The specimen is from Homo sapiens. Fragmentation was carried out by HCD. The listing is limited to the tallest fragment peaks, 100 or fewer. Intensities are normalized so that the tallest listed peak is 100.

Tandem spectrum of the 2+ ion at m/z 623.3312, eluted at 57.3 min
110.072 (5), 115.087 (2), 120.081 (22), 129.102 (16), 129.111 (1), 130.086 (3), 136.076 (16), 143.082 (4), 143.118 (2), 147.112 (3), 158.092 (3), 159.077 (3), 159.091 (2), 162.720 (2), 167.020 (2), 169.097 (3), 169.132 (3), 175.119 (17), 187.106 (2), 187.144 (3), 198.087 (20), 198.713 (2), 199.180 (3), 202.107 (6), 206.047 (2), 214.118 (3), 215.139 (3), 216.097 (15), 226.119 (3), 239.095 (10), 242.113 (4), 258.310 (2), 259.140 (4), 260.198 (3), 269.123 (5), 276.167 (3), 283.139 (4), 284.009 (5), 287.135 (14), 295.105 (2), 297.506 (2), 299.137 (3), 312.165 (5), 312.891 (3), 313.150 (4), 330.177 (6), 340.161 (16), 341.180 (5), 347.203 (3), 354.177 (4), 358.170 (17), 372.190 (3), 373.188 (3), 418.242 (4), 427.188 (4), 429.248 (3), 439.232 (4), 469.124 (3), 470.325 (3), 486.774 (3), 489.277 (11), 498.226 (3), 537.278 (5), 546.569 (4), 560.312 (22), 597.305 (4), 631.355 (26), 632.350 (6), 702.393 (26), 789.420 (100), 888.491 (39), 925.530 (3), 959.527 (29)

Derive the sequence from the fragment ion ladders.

The precursor m/z of 623.3312 at charge 2+ translates to a neutral mass of 1244.648 Da.

y series | from C-terminus | start H2O + H+ (19.018):
y1 175.119: +156.101 = R
y2 276.167: +101.048 = T
y3 347.203: +71.036 = A
y4 418.242: +71.039 = A
y5 489.277: +71.035 = A
y6 560.312: +71.035 = A
y7 631.355: +71.043 = A
y8 702.393: +71.038 = A
y9 789.420: +87.027 = S
y10 888.491: +99.071 = V
y11 959.527: +71.036 = A
Interval from the last y ion to the full peptide (MH+): 286.13 = a gap that this step does not resolve

Start at 1.007 (a proton) and follow the b series from the N-terminus:
b(n) 216.097: +215.090 = perhaps N + T, or Q + S (order unknown)
b(n) 287.135: +71.038 = A
b(n) 358.170: +71.035 = A

Sequence with mass gaps: <215.090>AAVSAAAAAATR.

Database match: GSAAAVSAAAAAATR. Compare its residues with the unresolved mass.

GSA weighs 215.091, for the gap of 215.090.
Calculated mass 1244.647 Da; observed 1244.648 Da.

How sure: 99%
Identified fragments: 175.12 [y1] | 276.17 [y2] | 347.20 [y3] | 418.24 [y4] | 489.28 [y5] | 560.31 [y6] | 631.36 [y7] | 702.39 [y8] | 789.42 [y9] | 888.49 [y10] | 959.53 [y11] | 216.10 [b3] | 287.14 [b4] | 358.17 [b5] | 158.09 [y1-NH3] | 259.14 [y2-NH3] | 330.18 [y3-NH3] | 198.09 [b3-H2O] | 269.12 [b4-H2O] | 340.16 [b5-H2O] | 439.23 [b6-H2O] | 597.31 [b8-H2O] | 115.09 [internal-AA-CO] | 143.08 [internal-AA] | 159.08 [internal-SA] | 169.10 [internal-VS-H2O] | 187.11 [internal-VS] | 214.12 [internal-AAA]